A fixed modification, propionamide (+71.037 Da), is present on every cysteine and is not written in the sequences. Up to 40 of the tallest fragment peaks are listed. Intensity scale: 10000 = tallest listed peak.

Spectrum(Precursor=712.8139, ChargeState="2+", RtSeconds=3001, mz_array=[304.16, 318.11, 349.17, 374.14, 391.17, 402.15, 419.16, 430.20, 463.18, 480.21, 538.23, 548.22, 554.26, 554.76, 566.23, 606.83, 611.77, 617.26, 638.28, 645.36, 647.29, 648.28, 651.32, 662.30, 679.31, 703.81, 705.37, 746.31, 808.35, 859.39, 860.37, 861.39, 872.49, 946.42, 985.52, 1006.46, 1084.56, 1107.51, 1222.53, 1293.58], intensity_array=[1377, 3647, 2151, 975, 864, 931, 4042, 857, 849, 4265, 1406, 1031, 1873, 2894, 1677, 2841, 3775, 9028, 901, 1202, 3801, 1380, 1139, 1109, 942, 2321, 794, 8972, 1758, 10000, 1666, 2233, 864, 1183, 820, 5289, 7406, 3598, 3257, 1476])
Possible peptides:
  MADTFLEHMCR - 99%
Bonds covered: 9 of 10
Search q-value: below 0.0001
From protein: Pyruvate kinase PKM (PKM, P14618)
Residues: 22-32
Precursor neutral mass: 1423.613 Da
Stretches of unproven order: C10-R11
Ions assigned:
349.17,y2 +CR
480.21,y3 +M
617.26,y4 +H
746.31,y5 +E
859.39,y6 +L
430.20,y6^2+
1006.46,y7 +F
1107.51,y8 +T
554.26,y8^2+
1222.53,y9 +D
611.77,y9^2+
1293.58,y10 +A
647.29,y10^2+
318.11,b3 +MAD
419.16,b4 +T
566.23,b5 +F
679.31,b6 +L
808.35,b7 +E
463.18,y3-17
638.28,y10-18^2+
548.22,b5-18
391.17,a4
538.23,a5
651.32,a6
703.81,p-18^2+

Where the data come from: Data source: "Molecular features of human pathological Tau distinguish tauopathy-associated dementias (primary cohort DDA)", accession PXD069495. The sample under study is from Homo sapiens. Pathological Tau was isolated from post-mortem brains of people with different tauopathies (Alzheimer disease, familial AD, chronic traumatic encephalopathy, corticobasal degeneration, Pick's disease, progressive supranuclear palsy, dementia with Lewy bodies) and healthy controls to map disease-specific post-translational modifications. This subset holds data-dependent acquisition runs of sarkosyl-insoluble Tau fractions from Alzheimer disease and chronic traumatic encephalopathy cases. Experimental condition: material: cerebral cortex; clinical group: chronic traumatic encephalopathy; extract: sarkosyl-insoluble fraction. Digested with trypsin. Instrument for these spectra: timsTOF Pro.